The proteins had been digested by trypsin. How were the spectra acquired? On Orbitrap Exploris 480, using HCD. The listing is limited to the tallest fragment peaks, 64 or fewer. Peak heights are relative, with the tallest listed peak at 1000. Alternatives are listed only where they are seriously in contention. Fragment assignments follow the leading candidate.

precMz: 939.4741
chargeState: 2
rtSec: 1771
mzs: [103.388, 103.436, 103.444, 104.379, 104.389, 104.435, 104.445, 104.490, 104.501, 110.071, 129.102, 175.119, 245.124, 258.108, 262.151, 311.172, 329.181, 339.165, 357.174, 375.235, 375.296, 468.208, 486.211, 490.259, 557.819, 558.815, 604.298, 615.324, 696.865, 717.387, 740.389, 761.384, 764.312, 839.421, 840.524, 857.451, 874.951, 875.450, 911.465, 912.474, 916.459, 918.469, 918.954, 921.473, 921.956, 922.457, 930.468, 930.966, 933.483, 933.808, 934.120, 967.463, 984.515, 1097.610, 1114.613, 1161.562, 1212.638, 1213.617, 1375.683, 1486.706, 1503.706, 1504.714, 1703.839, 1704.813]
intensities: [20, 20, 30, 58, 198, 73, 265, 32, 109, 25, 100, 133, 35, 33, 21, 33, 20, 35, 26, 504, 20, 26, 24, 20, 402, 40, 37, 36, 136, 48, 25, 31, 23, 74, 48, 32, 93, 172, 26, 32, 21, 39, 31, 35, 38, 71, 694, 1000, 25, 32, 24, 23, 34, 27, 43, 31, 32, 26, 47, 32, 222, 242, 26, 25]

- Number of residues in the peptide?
  The peptide is 16 residues long.

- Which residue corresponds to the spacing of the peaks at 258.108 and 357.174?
  Peak-to-peak difference 99.066; matches valine (V), residue mass 99.068.

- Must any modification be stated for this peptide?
  No modification to report.

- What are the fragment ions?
  175.119: y1 +R, 262.151: y2 +S, 375.235: y3 +I, 490.259: y4 +D, 604.298: y5 +N, 717.387: y6 +I, 1114.613: y9 +LQR, 557.819: y9^2, 615.324: y10^2 +D, 696.865: y11^2 +Y, 761.384: y12^2 +E, 839.421: y14^2 +GV, 874.951: y15^2 +A, 258.108: b3 +EAG, 357.174: b4 +V, 486.211: b5 +E, 764.312: b7 +YD, 1161.562: b10 +LQR, 1503.706: b13 +IND, 1703.839: b15 +IS, 245.124: y2-NH3, 984.515: y8-NH3, 1097.610: y9-NH3, 1212.638: y10-NH3, 1375.683: y11-NH3, 1504.714: y12-NH3, 339.165: b4-H2O, 468.208: b5-H2O, 1486.706: b13-NH3, 329.181: a4, 930.468: p-H2O^2, 930.966: p-NH3^2, 875.450: y15^2 M+1

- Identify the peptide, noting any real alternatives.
  EAGVEYDLQRINDISR 99%

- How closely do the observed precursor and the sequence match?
  Calculation gives m/z 939.4712, hence an error of +3.1 ppm.